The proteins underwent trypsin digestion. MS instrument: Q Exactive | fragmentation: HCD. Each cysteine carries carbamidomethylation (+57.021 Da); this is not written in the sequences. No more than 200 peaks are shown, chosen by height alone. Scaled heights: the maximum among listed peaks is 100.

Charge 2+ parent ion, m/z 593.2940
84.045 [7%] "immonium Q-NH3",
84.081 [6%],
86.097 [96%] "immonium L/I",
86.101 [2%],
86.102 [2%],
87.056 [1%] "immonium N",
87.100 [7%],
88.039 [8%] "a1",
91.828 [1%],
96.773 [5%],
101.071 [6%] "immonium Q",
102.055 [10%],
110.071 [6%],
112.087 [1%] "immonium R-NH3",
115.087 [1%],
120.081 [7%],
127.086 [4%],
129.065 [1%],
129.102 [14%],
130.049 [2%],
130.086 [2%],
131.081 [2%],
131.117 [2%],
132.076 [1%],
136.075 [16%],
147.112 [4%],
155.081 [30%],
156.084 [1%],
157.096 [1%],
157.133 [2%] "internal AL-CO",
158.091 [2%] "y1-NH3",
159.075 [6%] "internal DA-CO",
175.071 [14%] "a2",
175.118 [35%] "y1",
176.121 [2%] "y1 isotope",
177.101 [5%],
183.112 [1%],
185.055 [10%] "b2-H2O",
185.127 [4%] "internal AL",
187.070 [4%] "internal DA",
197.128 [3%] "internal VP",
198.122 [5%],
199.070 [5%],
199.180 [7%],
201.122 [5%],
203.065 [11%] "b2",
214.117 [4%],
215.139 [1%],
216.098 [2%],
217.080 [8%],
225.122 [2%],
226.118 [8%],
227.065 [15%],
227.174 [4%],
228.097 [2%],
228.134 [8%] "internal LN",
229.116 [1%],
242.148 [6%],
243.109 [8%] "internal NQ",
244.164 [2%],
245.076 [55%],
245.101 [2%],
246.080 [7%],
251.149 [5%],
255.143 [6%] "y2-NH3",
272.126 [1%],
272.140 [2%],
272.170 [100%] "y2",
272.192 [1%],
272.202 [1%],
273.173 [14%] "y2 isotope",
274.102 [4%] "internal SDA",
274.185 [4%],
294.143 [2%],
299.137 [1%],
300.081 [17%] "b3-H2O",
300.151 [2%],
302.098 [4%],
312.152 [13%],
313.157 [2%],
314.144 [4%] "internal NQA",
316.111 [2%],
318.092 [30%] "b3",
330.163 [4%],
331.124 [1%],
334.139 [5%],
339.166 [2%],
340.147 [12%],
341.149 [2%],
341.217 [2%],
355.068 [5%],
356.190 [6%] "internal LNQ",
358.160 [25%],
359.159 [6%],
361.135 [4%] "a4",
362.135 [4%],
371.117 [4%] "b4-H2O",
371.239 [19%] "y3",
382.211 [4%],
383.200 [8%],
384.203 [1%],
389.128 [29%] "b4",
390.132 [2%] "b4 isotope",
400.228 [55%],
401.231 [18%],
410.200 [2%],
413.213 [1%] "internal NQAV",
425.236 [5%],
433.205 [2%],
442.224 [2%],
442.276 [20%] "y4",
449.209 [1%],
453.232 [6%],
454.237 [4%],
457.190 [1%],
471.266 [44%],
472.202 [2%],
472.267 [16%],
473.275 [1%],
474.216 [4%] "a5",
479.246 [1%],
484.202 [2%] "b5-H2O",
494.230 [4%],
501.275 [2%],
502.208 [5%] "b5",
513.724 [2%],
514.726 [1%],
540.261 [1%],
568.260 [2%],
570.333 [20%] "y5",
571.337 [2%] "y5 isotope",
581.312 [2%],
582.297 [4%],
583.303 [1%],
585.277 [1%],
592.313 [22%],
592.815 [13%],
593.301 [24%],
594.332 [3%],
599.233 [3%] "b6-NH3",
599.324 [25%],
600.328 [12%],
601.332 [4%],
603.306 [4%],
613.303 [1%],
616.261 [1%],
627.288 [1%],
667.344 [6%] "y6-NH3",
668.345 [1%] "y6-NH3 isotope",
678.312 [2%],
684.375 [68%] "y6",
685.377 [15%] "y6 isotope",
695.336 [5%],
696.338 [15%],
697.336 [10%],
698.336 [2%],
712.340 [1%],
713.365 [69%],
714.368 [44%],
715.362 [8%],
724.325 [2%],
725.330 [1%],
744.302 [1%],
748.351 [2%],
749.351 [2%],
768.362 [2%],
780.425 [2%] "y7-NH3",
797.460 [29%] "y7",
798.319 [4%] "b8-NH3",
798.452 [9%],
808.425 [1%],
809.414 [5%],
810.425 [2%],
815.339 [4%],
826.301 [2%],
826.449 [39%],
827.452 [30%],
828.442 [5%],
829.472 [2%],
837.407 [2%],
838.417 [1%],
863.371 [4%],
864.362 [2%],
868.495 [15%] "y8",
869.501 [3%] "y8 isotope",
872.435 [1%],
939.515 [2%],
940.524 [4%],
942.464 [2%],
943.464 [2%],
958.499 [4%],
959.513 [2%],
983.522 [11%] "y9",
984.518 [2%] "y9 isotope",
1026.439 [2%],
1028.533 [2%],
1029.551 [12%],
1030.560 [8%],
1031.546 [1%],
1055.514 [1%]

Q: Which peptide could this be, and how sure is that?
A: DSDALNQAVPR - 0.99

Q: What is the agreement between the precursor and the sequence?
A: The expected m/z is 593.2966, making the error -4.3 ppm.

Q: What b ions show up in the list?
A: b2, b3, b4 and b5.

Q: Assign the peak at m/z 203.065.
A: What appears at m/z 203.065 is b2, namely the first 2 residues (DS), charge 1+.